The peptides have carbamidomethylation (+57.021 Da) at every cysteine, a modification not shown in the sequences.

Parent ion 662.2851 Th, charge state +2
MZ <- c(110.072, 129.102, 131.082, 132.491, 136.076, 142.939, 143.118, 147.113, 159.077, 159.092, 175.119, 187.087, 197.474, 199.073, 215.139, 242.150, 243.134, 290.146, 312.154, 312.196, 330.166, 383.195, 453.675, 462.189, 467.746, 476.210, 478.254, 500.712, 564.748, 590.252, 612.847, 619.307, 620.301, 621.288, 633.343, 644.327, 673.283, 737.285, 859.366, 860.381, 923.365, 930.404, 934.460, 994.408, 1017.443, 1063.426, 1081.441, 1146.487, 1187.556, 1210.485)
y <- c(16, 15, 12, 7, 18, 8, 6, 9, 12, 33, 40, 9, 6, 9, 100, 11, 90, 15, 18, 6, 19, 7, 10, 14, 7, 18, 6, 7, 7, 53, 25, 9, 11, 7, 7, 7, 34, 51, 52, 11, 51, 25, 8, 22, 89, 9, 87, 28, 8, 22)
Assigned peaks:
175.119	y1 +R
290.146	y2 +D
476.210	y4 +GE
590.252	y5 +N
737.285	y6 +M(+15.99)
923.365	y7 +W
462.189	y7(2+)
994.408	y8 +A
1081.441	y9 +S
1210.485	y10 +E
243.134	b2 +IE
330.166	b3 +S
859.366	y7-64
453.675	y7-17(2+)
930.404	y8-64
1017.443	y9-64
1063.426	y9-18
1146.487	y10-64
312.154	b3-18
383.195	b4-18
215.139	a2
131.082	int SA-28
159.077	int SA
159.092	imm W
Possible identities:
  IESAWM(+15.99)NGEDR (99%)
Modified residues: oxidation on M6
Formula: C54H82N16O21S
Calculated mass: 1322.5561 Da
Explained intensity: 76%
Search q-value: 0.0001

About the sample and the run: Organism(s): Homo sapiens. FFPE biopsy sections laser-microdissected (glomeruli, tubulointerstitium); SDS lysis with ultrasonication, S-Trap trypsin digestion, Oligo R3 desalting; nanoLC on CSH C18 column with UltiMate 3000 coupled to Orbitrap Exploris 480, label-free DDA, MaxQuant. Experimental condition: material: laser-microdissected kidney biopsy tissue (FFPE); clinical group: idiopathic nephrotic syndrome. Enzymatic digestion was performed using trypsin. MS instrument: Orbitrap Exploris 480 | fragmentation: HCD.